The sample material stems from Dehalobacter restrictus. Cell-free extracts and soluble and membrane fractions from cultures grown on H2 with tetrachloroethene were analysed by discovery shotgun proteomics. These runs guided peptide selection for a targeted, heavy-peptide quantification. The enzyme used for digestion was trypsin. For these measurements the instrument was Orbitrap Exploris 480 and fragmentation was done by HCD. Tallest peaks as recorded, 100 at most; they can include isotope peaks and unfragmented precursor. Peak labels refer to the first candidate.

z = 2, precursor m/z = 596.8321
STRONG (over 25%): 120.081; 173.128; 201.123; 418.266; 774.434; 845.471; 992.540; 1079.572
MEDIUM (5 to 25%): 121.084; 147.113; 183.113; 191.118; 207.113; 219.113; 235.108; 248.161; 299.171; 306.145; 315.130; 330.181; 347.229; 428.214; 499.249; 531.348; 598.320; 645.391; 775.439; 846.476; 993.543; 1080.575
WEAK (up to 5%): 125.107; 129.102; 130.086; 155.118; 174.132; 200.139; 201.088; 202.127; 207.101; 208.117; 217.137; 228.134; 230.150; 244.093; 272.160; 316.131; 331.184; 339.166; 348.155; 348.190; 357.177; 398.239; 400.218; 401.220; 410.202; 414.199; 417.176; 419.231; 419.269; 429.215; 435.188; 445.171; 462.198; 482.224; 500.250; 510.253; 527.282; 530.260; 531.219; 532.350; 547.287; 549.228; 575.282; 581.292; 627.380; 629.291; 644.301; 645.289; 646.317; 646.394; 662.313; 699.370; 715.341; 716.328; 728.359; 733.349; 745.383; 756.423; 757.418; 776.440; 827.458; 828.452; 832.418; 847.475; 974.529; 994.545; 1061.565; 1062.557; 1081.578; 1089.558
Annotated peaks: 147.113 (y1 +K), 248.161 (y2 +T), 347.229 (y3 +V), 418.266 (y4 +A), 531.348 (y5 +I), 645.391 (y6 +N), 774.434 (y7 +E), 845.471 (y8 +A), 992.540 (y9 +F), 1079.572 (y10 +S), 201.123 (b2 +LS), 348.190 (b3 +F), 419.231 (b4 +A), 662.313 (b6 +EN), 129.102 (y1-18), 130.086 (y1-17), 230.150 (y2-18), 627.380 (y6-18), 756.423 (y7-18), 827.458 (y8-18), 828.452 (y8-17), 974.529 (y9-18), 1061.565 (y10-18), 183.113 (b2-18), 330.181 (b3-18), 530.260 (b5-18), 644.301 (b6-18), 645.289 (b6-17), 173.128 (a2), 191.118 (FA-28 internal), 200.139 (NI-28 internal), 201.088 (AE internal), 207.113 (SF-28 internal), 219.113 (FA internal), 228.134 (NI internal), 235.108 (SF internal), 244.093 (EN internal), 272.160 (AVT internal), 299.171 (NIA internal), 306.145 (SFA internal), 315.130 (AEN internal), 339.166 (ENI-18 internal), 348.155 (FAE internal), 357.177 (ENI internal), 398.239 (NIAV internal), 428.214 (AENI internal), 435.188 (SFAE internal), 462.198 (FAEN internal), 120.081 (immonium F), 121.084 (immonium F+i), 174.132 (a2+i), 202.127 (b2+i), 208.117 (SF-28 internal+i), 316.131 (AEN internal+i), 331.184 (b3-18+i), 419.269 (y4+i), 429.215 (AENI internal+i), 532.350 (y5+i), 646.394 (y6+i), 775.439 (y7+i), 776.440 (y7+2i), 846.476 (y8+i), 847.475 (y8+2i), 993.543 (y9+i), 994.545 (y9+2i), 1080.575 (y10+i), 1081.578 (y10+2i)
Potential peptides: {"LSFAENIAVTK": "firm, 99%"}
PTMs: none
Formula: C54H89N13O17
Theoretical neutral mass: 1191.6499 Da
Precursor error: -0.2 ppm
Intensity explained: 89%
Backbone bonds with an ion: 10 of 10
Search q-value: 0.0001
From protein: Class II fructose-1,6-bisphosphate aldolase (fba, A0A857DMQ4)
Precursor neutral mass: 1191.650 Da
Residues the ladder does not order: none